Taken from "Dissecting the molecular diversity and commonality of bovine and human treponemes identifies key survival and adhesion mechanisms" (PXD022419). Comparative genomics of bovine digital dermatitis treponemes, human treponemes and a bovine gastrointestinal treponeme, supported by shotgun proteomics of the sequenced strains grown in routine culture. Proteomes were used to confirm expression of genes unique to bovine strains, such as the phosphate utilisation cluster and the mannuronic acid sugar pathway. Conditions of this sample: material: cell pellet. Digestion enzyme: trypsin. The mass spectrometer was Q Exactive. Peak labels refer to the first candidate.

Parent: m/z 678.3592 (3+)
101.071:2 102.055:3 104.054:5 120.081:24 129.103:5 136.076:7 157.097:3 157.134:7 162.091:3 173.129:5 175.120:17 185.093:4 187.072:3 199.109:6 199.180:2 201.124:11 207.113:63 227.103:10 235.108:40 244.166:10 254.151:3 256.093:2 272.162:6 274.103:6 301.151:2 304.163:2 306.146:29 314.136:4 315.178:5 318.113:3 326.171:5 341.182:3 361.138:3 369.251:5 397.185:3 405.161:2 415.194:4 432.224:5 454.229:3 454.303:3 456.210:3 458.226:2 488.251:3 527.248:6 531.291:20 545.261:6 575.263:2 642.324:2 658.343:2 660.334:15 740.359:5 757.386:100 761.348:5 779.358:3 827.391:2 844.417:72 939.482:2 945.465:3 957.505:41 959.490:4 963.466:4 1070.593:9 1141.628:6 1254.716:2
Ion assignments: [(175.120, "y1 +R"), (304.163, "y2 +E"), (432.224, "y3 +Q"), (531.291, "y4 +V"), (660.334, "y5 +E"), (757.386, "y6 +P"), (844.417, "y7 +S"), (957.505, "y8 +L"), (1070.593, "y9 +I"), (1141.628, "y10 +A"), (1254.716, "y11 +L"), (235.108, "b2 +SF"), (306.146, "b3 +A"), (779.358, "b8"), (415.194, "y3-NH3"), (642.324, "y5-H2O"), (740.359, "y6-NH3"), (827.391, "y7-NH3"), (939.482, "y8-H2O"), (488.251, "b5-H2O"), (761.348, "b8-H2O"), (945.465, "b10-H2O"), (207.113, "a2"), (157.097, "internal-SP-CO"), (173.129, "internal-LS-CO"), (185.093, "internal-SP"), (187.072, "internal-GE"), (199.109, "internal-PE-CO"), (201.124, "internal-LS"), (227.103, "internal-PE"), (254.151, "internal-ALS-H2O"), (256.093, "internal-SGE-H2O"), (272.162, "internal-ALS"), (274.103, "internal-SGE"), (314.136, "internal-SPE"), (326.171, "internal-PEV"), (361.138, "internal-SGES"), (454.229, "internal-PEVQ"), (101.071, "imm Q"), (102.055, "imm E"), (120.081, "imm F")]
Sequence: SFALSGESLAILSPEVQER
Confidence: 0.99
Mods: none
Precursor error: +4.0 ppm
Bonds covered: 13 of 18
From protein: Lipoprotein (FUT82_03590, A0A0B7GY65)
Order not fixed by the main ion series: S1-F2, L4-S8